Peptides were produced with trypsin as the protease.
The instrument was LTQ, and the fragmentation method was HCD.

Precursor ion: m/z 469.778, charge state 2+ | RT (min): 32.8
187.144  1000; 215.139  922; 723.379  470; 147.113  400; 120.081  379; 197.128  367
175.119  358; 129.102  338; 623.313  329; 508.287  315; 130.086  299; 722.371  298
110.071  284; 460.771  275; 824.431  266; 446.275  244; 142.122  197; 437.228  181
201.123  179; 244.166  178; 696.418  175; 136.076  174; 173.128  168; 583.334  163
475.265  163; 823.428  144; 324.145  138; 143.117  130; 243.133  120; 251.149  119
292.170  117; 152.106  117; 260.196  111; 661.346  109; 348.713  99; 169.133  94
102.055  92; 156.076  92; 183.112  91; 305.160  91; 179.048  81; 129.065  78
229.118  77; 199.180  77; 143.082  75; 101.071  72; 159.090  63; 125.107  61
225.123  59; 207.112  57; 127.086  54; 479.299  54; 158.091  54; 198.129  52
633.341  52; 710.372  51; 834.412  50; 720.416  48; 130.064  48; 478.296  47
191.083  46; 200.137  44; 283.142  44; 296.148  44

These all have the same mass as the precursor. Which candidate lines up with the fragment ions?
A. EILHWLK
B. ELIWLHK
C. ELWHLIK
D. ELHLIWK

Final answer: A, EILHWLK. The b and y ions that match come to 8 for A, 6 for B, 5 for C and 5 for D.

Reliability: confident, 99%
Peak identities:
102.055,a1
110.071,Imm-H
129.102,y1-H2O
130.086,y1-NH3
147.113,y1
159.090,Imm-W
215.139,a2
225.123,b2-H2O
243.133,b2
260.196,y2
292.170,y4²⁺
348.713,y5²⁺
437.228,internal-LHW
446.275,y3
460.771,prec-H2O²⁺
475.265,b4-H2O
583.334,y4
661.346,b5-H2O
696.418,y5